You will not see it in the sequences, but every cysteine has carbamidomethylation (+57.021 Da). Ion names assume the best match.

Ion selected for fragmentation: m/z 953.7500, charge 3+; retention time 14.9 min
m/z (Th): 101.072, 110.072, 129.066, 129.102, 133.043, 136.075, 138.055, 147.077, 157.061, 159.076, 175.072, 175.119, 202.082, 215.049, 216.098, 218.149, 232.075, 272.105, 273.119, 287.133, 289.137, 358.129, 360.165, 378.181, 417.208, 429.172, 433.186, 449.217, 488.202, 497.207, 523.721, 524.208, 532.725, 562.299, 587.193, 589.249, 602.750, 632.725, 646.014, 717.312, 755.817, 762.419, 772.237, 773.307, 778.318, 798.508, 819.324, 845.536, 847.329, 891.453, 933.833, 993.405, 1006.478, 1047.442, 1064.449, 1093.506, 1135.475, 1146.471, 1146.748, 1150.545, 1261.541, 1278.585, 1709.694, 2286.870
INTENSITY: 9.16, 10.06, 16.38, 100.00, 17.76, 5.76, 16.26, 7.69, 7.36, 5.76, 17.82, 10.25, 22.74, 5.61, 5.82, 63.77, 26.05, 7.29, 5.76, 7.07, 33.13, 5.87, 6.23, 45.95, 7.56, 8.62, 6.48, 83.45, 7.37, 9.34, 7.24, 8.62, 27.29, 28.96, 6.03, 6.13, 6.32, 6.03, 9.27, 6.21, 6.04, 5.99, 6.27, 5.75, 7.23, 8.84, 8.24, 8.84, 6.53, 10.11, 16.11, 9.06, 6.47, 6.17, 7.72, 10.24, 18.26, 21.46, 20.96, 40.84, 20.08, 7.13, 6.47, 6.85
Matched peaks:
218.149,y(2)
378.181,y(3)
449.217,y(4)
562.299,y(5)
762.419,y(7)
891.453,y(8)
1006.478,y(9)
1093.506,y(10)
1150.545,y(11)
1278.585,y(12)
175.072,b(2)
417.208,b(5)
778.318,b(9)
993.405,b(11)
497.207,b(11)++
1064.449,b(12)
532.725,b(12)++
1135.475,b(13)
755.817,b(17)++
1709.694,b(19)
157.061,b(2)-H2O
847.329,b(10)-H2O
488.202,b(11)-H2O++
523.721,b(12)-H2O++
524.208,b(12)-NH3++
602.750,b(14)-H2O++
147.077,a(2)
159.076,int(AS)
202.082,int(SN)
216.098,int(SQ)
232.075,int(AC)
273.119,int(NSA)
287.133,int(SQA)
101.072,imm(Q)
133.043,imm(C(cam))
Leading candidate: SSGGKGGSCSQAASSNSAQGSDESLIACKA
ID confidence: firm, 99%
Also possible: none
Modified residues: only the fixed ones
Molecular formula: C109H183N37O49S2
Calculated mass: 2858.2407 Da
Precursor mass error: -4.4 ppm
Explained intensity: 59%
Neutral mass: 2858.228 Da
Order not fixed by the main ion series: G3-K5, G6-C9, S10-Q11, S14-S17, S24-L25, K29-A30

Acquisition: The sample is from Homo sapiens. Recorded for this sample: material: peripheral blood mononuclear cells; treatment: untreated control; extract: cytoplasmic proteins; method: LC-MS/MS, Q Exactive. The spectra were recorded with HCD fragmentation.